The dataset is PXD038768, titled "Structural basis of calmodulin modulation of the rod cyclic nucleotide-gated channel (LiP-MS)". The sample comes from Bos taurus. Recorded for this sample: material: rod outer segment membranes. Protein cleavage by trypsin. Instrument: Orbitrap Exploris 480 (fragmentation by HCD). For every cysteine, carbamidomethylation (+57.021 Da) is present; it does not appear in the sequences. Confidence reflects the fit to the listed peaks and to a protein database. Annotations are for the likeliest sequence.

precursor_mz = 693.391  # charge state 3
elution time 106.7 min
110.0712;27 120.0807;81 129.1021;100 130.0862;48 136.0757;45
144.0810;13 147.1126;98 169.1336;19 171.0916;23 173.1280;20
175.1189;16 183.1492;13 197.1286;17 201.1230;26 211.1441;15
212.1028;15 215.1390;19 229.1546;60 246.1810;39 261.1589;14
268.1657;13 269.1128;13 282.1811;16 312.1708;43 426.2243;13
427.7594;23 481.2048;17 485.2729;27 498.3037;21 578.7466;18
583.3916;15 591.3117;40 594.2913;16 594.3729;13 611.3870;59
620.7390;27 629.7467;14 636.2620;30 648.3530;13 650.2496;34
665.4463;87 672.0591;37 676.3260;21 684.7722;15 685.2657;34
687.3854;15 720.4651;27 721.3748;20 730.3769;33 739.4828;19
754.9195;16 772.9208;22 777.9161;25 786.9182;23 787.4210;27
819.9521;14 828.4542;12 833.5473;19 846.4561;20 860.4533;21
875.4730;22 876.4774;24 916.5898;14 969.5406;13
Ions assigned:
147.11  y1+ +K
246.18  y2+ +V
720.47  y6+
833.55  y7+ +L
498.30  b4+
611.39  b5+ +L
739.48  b6+ +K
427.76  b7++ +D
969.54  b8+ +D
485.27  b8++
730.38  b12++
786.92  b13++ +L
860.45  b14++ +F
129.10  y1-H2O+
130.09  y1-NH3+
229.15  y2-NH3+
916.59  y8-CH4SO+
721.37  b12-H2O++
777.92  b13-H2O++
583.39  a5+
672.06  p-CH4SO+++
687.39  p-H2O+++
120.08  immonium F
787.42  b13++ isotope
Leading candidate: IREVLKDDEM(+15.99)LTLFLVK, 99%
Calculated monoisotopic mass: 2077.1493 Da; Explained intensity: 49%; Cleavages seen: 12 of 16; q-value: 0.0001; Species: Bos taurus